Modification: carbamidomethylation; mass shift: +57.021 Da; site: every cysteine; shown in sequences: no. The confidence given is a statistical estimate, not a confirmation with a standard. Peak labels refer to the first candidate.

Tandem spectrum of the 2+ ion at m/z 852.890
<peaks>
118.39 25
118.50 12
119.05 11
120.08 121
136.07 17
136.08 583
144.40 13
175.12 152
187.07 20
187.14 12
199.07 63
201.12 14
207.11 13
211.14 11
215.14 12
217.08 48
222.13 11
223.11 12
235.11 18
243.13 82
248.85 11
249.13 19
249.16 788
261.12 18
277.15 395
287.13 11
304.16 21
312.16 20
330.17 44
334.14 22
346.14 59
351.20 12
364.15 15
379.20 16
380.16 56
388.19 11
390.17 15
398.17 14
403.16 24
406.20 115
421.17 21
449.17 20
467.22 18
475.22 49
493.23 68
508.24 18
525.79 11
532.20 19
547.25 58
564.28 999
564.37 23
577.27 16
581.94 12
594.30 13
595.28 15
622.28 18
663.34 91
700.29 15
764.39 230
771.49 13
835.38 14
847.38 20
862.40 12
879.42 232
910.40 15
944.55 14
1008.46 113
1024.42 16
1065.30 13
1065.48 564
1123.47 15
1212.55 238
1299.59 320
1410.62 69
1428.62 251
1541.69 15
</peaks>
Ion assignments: 120.08 imm. F; 136.08 imm. Y; 175.12 y1+; 187.07 internal GE; 199.07 internal ES-H2O; 201.12 internal TV; 207.11 internal SF-CO; 215.14 internal LE-CO; 217.08 internal ES; 235.11 internal SF; 243.13 internal LE; 249.16 a2+; 261.12 internal PY; 277.15 b2+; 287.13 y2-NH3+; 304.16 y2+; 312.16 internal LES-H2O; 330.17 internal LES; 334.14 internal FGE; 346.14 internal ESF-H2O; 364.15 internal ESF; 388.19 b3-H2O+; 390.17 internal PYE; 406.20 b3+; 421.17 internal ESFG; 449.17 internal FGED; 467.22 y3+; 475.22 b4-H2O+; 547.25 y4-NH3+; 564.28 y4+; 622.28 b5-H2O+; 663.34 y5+; 764.39 y6+; 862.40 y7-NH3+; 879.42 y7+; 1008.46 y8+; 1024.42 b9-H2O+; 1065.48 y9+; 1212.55 y10+; 1299.59 y11+; 1410.62 y12-H2O+; 1428.62 y12+
Suggested sequence: YLESFGEDTVPYER, 99%
Mods: none
Molecular formula: C77H109N17O27
Theoretical neutral mass: 1703.7679 Da
Intensity explained: 91%
Measured neutral mass: 1703.765 Da
Termini: one end was not made by the enzyme

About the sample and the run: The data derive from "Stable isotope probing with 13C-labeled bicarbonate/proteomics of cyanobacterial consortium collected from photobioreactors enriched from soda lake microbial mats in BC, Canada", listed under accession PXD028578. Sample details: organism: cyanobacterial consortium (Candidatus Phormidium alkaliphilum with heterotrophic bacteria); material: cell pellet; treatment: 13C-bicarbonate (2% 13C); setting: stirred photobioreactor, 16:8 h light:dark. Protease used: trypsin. The peptide ions were fragmented by HCD; the mass spectrometer was Q Exactive.